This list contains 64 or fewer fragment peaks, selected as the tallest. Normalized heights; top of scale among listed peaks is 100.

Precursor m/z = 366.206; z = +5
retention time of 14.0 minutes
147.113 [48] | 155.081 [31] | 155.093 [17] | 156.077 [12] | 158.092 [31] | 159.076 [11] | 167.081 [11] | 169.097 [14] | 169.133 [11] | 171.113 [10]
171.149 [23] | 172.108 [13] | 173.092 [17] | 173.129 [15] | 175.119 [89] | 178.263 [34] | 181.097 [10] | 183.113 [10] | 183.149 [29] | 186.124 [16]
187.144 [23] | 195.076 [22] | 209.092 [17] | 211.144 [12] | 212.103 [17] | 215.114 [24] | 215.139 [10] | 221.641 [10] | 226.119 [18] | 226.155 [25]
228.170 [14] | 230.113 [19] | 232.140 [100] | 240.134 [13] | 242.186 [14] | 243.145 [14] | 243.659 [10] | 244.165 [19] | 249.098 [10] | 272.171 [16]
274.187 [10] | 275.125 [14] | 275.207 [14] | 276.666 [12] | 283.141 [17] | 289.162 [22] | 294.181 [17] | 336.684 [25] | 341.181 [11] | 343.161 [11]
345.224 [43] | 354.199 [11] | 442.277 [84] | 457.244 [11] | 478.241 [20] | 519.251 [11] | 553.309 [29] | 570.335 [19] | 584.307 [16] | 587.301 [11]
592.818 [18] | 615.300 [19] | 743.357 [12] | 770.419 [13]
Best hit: TQATLKPKDHHQPLGR
Posterior probability: 0.99
Chemical formula: C79H131N27O23 | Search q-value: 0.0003 | Source protein: 28S rRNA (cytosine(4447)-C(5))-methyltransferase (NOP2, P46087) | Organism: Homo sapiens | Observed mass: 1825.994 Da | Stretches of unproven order: T1-Q2, A3-K6, P7-H10
Peaks accounted for:
158.092 y1-NH3
175.119 y1
212.103 b2-H2O
215.114 y2-NH3
221.641 y4++
230.113 b2
232.140 y2
283.141 b3-H2O
341.181 int. PKD
345.224 y3
354.199 y6++
442.277 y4
478.241 int. PKDH
553.309 y5-NH3
570.335 y5
584.307 y10-NH3++
592.818 y10++
615.300 int. PKDHH
743.357 int. PKDHHQ

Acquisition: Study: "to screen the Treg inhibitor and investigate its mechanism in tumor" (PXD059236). Species of origin: Homo sapiens. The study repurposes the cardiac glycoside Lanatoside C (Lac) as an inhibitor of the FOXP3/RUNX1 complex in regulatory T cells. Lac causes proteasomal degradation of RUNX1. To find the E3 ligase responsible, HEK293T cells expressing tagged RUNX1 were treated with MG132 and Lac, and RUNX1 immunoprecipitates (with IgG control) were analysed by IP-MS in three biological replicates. Conditions of this sample: strain: HEK293T expressing RUNX1-Clu-Myc; genotype: overexpression of RUNX1-Clu-Myc; treatment: MG132 then Lanatoside C; dose: MG132 5 µM; time: MG132 1 h, then Lanatoside C 6 h. Digestion was done with trypsin. Data were collected with HCD fragmentation on Orbitrap Fusion Lumos.